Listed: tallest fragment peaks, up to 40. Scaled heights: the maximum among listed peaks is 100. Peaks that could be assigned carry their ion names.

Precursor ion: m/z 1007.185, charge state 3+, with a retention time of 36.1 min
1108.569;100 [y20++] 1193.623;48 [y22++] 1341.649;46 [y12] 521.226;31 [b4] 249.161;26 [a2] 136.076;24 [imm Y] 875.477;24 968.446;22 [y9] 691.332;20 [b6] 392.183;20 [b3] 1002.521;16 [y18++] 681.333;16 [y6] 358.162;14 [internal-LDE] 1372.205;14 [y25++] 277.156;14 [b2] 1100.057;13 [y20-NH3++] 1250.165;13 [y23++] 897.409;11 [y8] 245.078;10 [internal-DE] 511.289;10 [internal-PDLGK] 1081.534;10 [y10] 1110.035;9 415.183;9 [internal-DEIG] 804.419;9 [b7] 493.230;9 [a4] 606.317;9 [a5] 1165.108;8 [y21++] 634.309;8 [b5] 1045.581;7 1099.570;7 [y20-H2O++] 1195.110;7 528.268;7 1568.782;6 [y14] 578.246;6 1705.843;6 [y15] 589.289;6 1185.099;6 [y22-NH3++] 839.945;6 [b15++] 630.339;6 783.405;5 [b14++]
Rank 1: YLDEIGIPDLGKHNLPYIATDSTFGNR 0.99
Chemical formula: C136H207N35O43
Theoretical neutral mass: 3018.5087 Da
Explained intensity: 89%
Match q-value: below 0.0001
Protein's organism: Methanococcus maripaludis
Precursor neutral mass: 3018.533 Da
Residues whose order the peaks leave open: Y1-L2, P8-D9, L10-K12, P16-Y17, T20-D21, S22-R27

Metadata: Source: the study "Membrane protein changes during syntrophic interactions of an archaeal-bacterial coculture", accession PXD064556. The study covers Nitratidesulfovibrio vulgaris str. Hildenborough and Methanococcus maripaludis S2. Sample details: material: whole cells; medium: CCMA medium, anaerobic, 37 °C; time: stationary phase. Protease used: trypsin. Fragmentation was carried out by HCD, with Orbitrap Exploris 480 as the instrument.